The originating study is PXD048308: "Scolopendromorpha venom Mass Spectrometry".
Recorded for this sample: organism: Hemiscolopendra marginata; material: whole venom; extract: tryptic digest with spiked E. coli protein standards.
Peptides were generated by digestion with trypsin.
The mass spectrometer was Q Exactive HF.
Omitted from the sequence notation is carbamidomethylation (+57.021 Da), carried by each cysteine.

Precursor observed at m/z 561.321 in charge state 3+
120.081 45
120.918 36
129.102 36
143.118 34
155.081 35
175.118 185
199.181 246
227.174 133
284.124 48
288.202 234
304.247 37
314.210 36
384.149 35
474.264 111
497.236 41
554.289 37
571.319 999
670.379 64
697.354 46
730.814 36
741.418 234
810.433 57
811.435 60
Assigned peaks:
155.081,internal-PG
175.118,y1
199.181,a2
227.174,b2
284.124,internal-PGE
288.202,y2
314.210,b3
474.264,y4
554.289,y5-NH3
571.319,b6
670.379,y6
741.418,b8
810.433,b9-H2O
811.435,b9-H2O isotope
Best hit: ILSAEGGLSIAVPGELR
Conf.: almost certain
Mods: none
Elemental formula: C74H128N20O24
Bonds covered: 8 of 16
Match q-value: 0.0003
Precursor neutral mass: 1680.941 Da
Residues whose order the peaks leave open: A4-G6, G7-L8, S9-A11, V12-P13, G14-E15